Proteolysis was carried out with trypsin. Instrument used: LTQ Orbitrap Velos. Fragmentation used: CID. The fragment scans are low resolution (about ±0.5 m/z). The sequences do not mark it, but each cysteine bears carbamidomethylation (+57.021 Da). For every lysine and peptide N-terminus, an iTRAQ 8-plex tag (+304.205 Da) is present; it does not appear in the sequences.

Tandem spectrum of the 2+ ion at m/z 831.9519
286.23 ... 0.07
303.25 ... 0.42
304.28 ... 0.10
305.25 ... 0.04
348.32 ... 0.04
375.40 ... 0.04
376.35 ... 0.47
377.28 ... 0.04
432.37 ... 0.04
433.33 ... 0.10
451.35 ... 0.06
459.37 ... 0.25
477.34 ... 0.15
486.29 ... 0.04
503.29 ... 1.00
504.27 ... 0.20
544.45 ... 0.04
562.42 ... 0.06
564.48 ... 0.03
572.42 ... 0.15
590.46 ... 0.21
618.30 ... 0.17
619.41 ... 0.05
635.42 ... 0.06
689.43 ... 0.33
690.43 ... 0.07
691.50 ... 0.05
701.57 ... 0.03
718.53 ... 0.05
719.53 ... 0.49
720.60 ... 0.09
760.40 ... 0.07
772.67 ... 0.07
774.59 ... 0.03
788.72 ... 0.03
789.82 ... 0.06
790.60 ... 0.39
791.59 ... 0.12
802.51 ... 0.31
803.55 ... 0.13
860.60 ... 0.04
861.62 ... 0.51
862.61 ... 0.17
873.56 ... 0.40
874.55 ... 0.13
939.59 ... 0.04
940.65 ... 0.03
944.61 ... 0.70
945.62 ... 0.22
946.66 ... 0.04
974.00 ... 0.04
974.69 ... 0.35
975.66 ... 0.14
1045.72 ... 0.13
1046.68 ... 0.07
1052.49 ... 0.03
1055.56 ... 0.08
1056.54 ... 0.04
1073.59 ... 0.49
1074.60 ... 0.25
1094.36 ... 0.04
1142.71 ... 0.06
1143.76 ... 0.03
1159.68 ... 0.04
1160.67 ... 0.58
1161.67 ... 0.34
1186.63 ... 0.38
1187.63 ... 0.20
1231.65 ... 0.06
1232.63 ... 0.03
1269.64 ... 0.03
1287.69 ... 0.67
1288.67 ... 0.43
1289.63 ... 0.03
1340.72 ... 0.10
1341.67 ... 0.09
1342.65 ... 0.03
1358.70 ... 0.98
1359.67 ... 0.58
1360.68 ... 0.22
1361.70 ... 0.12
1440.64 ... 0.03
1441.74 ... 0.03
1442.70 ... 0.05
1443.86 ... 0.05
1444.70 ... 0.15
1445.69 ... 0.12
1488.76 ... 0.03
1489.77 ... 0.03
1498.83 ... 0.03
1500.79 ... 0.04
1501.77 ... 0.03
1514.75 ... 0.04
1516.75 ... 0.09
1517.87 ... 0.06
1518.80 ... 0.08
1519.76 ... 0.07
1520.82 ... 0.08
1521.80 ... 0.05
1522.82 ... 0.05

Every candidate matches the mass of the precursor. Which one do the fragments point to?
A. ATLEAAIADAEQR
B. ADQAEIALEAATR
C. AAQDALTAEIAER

A fits best.

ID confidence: firm, 99%
Ions assigned:
y4: 503.29
y9: 944.61
y12: 1287.69
b9: 1160.67
b6: 861.62
y10: 1073.59
b4: 719.53
b1: 376.35
y12 isotope: 1288.67
y2: 303.25
y8: 873.56
b5: 790.60
y11: 1186.63
b7: 974.69
b9 isotope: 1161.67
y6: 689.43
y7: 802.51
b2-18: 459.37
y10 isotope: 1074.60
y9 isotope: 945.62
b3: 590.46
y4 isotope: 504.27
y11 isotope: 1187.63
b6 isotope: 862.61
y5: 618.30
b3-18: 572.42
b2: 477.34
b7 isotope: 975.66
b8: 1045.72
y7 isotope: 803.55
y8 isotope: 874.55
b5 isotope: 791.59
b4 isotope: 720.60
y10-18: 1055.56
y2-17: 286.23
y6 isotope: 690.43
b8 isotope: 1046.68
b5-18: 772.67
b10: 1231.65
a3: 562.42
b9-18: 1142.71
y5 isotope: 619.41
y4-17: 486.29
y3: 432.37
b1 isotope: 377.28
a1: 348.32
b12: 1488.76
b10 isotope: 1232.63
b4-18: 701.57
b9-18 isotope: 1143.76
b12 isotope: 1489.77